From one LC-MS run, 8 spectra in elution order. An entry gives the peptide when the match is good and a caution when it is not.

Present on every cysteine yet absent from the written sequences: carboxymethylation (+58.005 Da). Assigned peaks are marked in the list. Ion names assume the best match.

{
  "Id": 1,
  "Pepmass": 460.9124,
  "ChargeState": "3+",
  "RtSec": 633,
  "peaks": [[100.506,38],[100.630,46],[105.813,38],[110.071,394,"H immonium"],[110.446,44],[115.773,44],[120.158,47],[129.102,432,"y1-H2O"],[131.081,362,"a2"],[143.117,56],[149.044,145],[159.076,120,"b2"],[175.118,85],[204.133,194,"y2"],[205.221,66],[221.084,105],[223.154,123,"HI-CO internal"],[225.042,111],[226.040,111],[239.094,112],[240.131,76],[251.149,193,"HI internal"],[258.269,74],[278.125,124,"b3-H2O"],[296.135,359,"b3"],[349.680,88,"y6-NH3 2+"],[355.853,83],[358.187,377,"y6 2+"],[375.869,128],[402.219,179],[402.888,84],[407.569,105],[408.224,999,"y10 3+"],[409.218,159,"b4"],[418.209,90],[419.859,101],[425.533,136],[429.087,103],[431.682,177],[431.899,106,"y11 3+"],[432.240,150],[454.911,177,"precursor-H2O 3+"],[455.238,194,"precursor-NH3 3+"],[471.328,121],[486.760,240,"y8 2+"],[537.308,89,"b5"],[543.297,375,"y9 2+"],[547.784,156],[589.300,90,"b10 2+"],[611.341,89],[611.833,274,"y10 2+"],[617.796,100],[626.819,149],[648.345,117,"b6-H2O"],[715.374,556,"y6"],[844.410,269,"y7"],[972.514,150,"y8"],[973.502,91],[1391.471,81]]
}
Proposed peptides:
  SAHIKEPEREGK (99%)
Share of listed intensity explained: 66%
Bond coverage: 7 of 11
Protein: Testis-expressed basic protein 1 (TSBP1, Q5SRN2)
Taxon: Homo sapiens
Precursor neutral mass: 1379.715 Da
Stretches of unproven order: P7-E10, G11-K12

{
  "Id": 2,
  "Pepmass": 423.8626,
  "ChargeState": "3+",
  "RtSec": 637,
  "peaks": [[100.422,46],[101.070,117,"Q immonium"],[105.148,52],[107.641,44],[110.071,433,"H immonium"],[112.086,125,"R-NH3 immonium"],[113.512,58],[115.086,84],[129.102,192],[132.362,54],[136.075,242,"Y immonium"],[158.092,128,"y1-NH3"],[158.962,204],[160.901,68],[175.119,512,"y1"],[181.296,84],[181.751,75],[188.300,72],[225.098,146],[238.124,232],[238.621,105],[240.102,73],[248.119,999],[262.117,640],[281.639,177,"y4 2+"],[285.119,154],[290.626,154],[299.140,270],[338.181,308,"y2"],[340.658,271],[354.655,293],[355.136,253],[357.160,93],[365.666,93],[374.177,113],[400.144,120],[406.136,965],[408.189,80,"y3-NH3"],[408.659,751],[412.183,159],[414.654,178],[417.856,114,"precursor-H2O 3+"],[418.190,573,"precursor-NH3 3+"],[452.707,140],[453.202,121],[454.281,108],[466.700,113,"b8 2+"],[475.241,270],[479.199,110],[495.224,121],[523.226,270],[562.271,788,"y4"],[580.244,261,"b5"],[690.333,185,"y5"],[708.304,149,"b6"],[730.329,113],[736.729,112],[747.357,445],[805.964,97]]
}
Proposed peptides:
  LACSFQHSYR (85%)
  another sequence or form (15%)
Share of listed intensity explained: 32%
Bond coverage: 4 of 9
Protein: 4-aminobutyrate aminotransferase, mitochondrial (ABAT, P80404)
Taxon: Homo sapiens
Precursor neutral mass: 1268.566 Da
Stretches of unproven order: L1-F5, H7-S8

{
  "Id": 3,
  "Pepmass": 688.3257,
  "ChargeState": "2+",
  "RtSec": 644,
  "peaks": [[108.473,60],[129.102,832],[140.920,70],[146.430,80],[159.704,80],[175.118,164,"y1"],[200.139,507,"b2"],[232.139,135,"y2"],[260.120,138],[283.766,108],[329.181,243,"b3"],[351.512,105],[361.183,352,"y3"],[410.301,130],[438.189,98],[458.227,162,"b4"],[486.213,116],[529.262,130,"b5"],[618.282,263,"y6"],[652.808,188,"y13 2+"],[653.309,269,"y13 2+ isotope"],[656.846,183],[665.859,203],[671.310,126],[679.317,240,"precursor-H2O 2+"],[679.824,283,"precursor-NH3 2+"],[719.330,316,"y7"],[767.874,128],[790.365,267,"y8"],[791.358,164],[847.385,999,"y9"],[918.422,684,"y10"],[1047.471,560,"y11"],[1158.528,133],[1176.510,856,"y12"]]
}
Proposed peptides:
  AKEEAGATAADEGR (99%)
Share of listed intensity explained: 71%
Bond coverage: 11 of 13
Protein: Testis-specific H1 histone (H1-7, Q75WM6)
Taxon: Homo sapiens
Precursor neutral mass: 1374.637 Da
Stretches of unproven order: A9-D11

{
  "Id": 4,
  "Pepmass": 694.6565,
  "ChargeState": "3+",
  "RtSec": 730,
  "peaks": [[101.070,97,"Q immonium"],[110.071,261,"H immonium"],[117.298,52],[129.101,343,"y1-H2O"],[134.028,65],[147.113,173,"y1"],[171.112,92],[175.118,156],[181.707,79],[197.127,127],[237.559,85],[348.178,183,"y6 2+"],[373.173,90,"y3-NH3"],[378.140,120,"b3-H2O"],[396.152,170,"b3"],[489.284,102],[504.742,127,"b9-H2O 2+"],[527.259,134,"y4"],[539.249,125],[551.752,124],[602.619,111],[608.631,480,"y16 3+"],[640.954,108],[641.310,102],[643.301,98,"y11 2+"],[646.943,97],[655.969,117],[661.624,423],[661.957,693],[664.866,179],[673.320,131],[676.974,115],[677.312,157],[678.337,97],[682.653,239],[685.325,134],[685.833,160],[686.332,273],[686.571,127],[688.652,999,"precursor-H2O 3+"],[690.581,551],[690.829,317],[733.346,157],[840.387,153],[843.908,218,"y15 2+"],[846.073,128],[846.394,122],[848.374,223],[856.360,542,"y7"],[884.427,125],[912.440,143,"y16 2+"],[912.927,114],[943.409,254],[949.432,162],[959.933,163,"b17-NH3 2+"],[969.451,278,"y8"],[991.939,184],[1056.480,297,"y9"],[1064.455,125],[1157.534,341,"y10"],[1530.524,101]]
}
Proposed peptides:
  EEHSSKVQTSLCPAHQDK (99%)
Share of listed intensity explained: 43%
Bond coverage: 10 of 17
Protein: Semenogelin-1 (SEMG1, P04279)
Taxon: Homo sapiens
Precursor neutral mass: 2080.948 Da
Stretches of unproven order: S4-V7, P13-A14, H15-D17

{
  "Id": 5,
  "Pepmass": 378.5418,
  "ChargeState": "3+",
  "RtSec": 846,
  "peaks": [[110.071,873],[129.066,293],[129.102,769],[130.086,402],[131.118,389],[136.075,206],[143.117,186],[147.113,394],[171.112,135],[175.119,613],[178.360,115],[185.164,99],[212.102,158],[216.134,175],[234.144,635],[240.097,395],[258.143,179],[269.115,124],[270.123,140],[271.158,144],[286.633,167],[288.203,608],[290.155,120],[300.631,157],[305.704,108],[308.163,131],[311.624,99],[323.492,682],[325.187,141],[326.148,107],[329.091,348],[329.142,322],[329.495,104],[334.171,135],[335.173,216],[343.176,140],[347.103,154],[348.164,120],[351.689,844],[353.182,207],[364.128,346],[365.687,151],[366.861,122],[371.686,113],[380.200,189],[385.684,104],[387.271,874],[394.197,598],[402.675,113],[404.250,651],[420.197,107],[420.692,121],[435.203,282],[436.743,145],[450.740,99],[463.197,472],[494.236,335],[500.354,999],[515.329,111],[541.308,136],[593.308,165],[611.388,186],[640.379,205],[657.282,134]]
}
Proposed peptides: no reliable match
Precursor neutral mass: 1132.604 Da

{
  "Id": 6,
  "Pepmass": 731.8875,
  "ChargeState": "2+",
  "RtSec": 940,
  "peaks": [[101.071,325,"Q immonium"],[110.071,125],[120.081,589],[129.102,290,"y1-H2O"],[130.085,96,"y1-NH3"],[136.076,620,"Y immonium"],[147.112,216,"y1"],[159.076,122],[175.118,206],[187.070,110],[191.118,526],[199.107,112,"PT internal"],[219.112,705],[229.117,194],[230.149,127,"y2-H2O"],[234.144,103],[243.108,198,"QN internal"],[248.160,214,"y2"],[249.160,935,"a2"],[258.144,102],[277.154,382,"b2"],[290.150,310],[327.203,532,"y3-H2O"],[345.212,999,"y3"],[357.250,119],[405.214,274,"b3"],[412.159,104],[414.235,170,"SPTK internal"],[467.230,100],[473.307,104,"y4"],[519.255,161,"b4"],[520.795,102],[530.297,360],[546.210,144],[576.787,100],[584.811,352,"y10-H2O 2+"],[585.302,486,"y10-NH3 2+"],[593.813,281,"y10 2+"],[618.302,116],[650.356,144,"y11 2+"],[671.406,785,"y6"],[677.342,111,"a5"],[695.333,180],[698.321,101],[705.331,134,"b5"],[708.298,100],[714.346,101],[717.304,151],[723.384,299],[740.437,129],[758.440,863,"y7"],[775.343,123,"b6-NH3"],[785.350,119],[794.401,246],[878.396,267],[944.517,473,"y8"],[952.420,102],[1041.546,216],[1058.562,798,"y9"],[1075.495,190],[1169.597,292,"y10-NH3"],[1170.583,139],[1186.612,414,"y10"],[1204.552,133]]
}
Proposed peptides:
  YLQNWSPTKPTK (99%)
Share of listed intensity explained: 62%
Bond coverage: 10 of 11
Protein: Protein Flattop (CFAP126, Q5VTH2)
Taxon: Homo sapiens
Precursor neutral mass: 1461.760 Da
Stretches of unproven order: P7-T8

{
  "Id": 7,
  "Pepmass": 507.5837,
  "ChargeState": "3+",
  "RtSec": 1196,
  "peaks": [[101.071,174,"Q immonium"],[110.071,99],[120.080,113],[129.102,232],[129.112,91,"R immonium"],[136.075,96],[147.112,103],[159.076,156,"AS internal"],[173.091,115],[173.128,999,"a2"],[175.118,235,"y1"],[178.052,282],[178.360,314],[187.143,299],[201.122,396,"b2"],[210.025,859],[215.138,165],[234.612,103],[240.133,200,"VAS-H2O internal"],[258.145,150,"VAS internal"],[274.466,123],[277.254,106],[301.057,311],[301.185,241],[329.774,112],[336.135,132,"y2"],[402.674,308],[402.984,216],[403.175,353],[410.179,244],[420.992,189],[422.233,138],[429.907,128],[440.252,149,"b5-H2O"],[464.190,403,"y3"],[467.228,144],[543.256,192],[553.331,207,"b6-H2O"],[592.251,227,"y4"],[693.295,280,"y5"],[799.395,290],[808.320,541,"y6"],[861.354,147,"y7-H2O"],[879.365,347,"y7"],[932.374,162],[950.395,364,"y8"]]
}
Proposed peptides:
  TVASVLAADTQQCR (99%)
Share of listed intensity explained: 46%
Bond coverage: 9 of 13
Protein: Fibrous sheath-interacting protein 2 (FSIP2, Q5CZC0)
Taxon: Homo sapiens
Precursor neutral mass: 1519.729 Da
Stretches of unproven order: T1-V2, A3-L6

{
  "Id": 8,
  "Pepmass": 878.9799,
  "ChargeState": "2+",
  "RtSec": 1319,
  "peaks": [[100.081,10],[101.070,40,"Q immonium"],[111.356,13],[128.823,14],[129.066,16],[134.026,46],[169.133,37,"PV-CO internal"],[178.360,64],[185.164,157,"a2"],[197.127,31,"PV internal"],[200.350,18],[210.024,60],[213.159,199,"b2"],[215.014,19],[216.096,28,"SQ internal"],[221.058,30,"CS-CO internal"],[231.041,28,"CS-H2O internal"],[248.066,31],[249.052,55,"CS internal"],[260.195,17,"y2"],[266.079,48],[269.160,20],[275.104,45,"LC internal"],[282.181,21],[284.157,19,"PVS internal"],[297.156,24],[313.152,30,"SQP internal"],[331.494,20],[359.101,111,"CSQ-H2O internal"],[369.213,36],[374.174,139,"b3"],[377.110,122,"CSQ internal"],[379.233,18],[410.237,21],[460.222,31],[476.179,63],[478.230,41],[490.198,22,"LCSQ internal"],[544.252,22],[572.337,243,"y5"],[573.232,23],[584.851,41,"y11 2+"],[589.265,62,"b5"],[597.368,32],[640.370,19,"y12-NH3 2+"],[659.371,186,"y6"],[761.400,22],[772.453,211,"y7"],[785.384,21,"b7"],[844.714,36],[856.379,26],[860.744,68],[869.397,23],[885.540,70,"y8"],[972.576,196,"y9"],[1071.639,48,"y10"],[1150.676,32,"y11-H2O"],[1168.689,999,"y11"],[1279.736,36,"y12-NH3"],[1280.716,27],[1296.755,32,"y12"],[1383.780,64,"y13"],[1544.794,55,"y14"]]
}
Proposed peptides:
  VLCSQPVSILSPNTLK (99%)
Share of listed intensity explained: 79%
Bond coverage: 11 of 15
Protein: Acrosin-binding protein (ACRBP, Q8NEB7)
Taxon: Homo sapiens
Precursor neutral mass: 1755.945 Da
Stretches of unproven order: V1-L2, P12-T14, L15-K16

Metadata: Sample source (organism): Homo sapiens. Recorded for this sample: material: sperm; extract: acid-extracted protamines, gel bands of protamine 1 and 2. The digest was prepared with trypsin. Note that the instrument was Orbitrap Fusion Lumos.